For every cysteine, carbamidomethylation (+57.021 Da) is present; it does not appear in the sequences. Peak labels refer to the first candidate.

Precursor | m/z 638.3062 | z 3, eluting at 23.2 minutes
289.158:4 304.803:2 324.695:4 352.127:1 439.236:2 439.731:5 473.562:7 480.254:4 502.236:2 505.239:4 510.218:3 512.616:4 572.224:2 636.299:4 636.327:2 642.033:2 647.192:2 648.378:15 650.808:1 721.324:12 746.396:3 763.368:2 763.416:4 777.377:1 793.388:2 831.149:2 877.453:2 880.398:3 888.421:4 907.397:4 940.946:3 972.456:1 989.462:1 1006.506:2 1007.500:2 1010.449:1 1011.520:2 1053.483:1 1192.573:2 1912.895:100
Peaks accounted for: [(648.378, "y5"), (324.695, "y5^2"), (763.416, "y6 +D"), (877.453, "y7 +N"), (439.236, "y7^2"), (1006.506, "y8 +E"), (1192.573, "y9 +W"), (721.324, "b6"), (907.397, "b7 +W"), (746.396, "y6-NH3"), (989.462, "y8-NH3"), (502.236, "b4-NH3"), (510.218, "b8-NH3^2"), (1912.895, "parent")]
Best match: QRYASDWENDPTFKR (strong, 90%)
Theoretical neutral mass: 1911.8864 Da; Precursor mass error: +5.4 ppm; Cleavages seen: 5 of 14; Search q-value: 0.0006; Protein: NADH:ubiquinone oxidoreductase subunit 8 (CHLRE_12g496750v5, Q6V9B1); Measured neutral mass: 1911.897 Da; Order not fixed by the main ion series: Q1-D6, P11-R15

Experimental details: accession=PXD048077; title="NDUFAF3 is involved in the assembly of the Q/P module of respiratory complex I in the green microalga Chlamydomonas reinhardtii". The sample derives from Chlamydomonas reinhardtii. Proteolytic enzyme: trypsin. MS/MS acquired on Q Exactive.